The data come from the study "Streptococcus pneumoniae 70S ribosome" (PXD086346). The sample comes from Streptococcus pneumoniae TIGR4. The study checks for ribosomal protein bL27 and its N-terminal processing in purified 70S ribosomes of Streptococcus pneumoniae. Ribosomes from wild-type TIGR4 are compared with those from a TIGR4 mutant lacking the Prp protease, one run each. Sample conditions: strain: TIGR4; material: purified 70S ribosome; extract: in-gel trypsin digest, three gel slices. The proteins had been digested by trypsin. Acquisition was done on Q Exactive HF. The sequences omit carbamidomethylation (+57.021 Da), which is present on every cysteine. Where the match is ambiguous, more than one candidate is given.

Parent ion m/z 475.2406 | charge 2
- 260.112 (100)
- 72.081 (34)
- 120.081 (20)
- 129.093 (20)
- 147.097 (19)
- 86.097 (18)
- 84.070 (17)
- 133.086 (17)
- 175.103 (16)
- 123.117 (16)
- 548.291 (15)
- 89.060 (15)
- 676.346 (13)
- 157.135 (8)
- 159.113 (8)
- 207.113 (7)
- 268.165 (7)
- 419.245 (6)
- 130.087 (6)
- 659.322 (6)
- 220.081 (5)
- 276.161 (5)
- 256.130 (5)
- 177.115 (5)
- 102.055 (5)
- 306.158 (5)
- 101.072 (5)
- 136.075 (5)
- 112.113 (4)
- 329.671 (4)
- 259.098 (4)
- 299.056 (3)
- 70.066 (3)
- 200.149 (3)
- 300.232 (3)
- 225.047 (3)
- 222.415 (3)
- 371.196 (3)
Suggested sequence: SSVQEIMR (almost certain)
Mods: none
Monoisotopic mass: 948.4699 Da
Error: -3.4 ppm
Intensity explained: 26%
Backbone bonds with an ion: 4 of 7
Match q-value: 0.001
Residues the ladder does not order: S1-V3, M7-R8
Fragment annotation:
- 260.112 (100) <n/a>
- 72.081 (34) <imm. V>
- 120.081 (20) <n/a>
- 129.093 (20) <n/a>
- 147.097 (19) <n/a>
- 86.097 (18) <imm. L/I>
- 84.070 (17) <n/a>
- 133.086 (17) <n/a>
- 175.103 (16) <n/a>
- 123.117 (16) <n/a>
- 548.291 (15) <y4>
- 89.060 (15) <n/a>
- 676.346 (13) <y5>
- 157.135 (8) <n/a>
- 159.113 (8) <n/a>
- 207.113 (7) <n/a>
- 268.165 (7) <n/a>
- 419.245 (6) <y3>
- 130.087 (6) <n/a>
- 659.322 (6) <y5-NH3>
- 220.081 (5) <n/a>
- 276.161 (5) <n/a>
- 256.130 (5) <b3-H2O>
- 177.115 (5) <n/a>
- 102.055 (5) <imm. E>
- 306.158 (5) <y2>
- 101.072 (5) <imm. Q>
- 136.075 (5) <n/a>
- 112.113 (4) <n/a>
- 329.671 (4) <y5-H2O++>
- 259.098 (4) <n/a>
- 299.056 (3) <n/a>
- 70.066 (3) <n/a>
- 200.149 (3) <n/a>
- 300.232 (3) <n/a>
- 225.047 (3) <n/a>
- 222.415 (3) <n/a>
- 371.196 (3) <n/a>